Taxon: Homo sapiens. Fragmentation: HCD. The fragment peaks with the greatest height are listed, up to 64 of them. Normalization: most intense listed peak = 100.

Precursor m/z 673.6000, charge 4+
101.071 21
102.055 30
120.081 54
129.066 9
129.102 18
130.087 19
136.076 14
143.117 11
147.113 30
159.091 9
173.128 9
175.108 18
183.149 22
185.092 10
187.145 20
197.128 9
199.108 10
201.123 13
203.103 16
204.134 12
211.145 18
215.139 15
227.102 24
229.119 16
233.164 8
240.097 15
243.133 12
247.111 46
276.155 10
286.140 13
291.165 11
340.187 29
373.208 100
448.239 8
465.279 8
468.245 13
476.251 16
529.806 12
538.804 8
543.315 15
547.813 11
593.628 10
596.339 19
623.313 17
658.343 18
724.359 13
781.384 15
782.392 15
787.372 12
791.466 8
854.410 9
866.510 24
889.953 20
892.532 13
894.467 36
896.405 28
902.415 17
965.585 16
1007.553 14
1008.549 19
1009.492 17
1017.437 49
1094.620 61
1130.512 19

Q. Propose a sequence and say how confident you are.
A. TTTPRPVIVEPLEQLDDEDGLPEK
Match confidence: 99%

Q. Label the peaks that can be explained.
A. 101.07 Q immonium | 102.06 E immonium | 129.10 y1-H2O | 130.09 y1-NH3 | 147.11 y1 | 175.11 a2 | 185.09 b2-H2O | 203.10 b2 | 276.16 y2 | 286.14 b3-H2O | 340.19 int. EPL | 373.21 y3 | 468.25 int. PLEQ | 538.80 b10-H2O^2+ | 543.32 y5 | 547.81 b10^2+ | 596.34 b11^2+ | 658.34 y6 | 866.51 b8 | 902.42 y8 | 965.59 b9 | 1017.44 y9 | 1094.62 b10 | 1130.51 y10
Apparently also in the isolation window: VHLSTGELGIIDSAFGQSGK [z=3] - 204.13 y2 | 291.17 y3 | 623.31 y6 | 724.36 b7 | 781.38 y8 | 894.47 b9 | 896.41 y9 | 1007.55 b10 | 1009.49 y10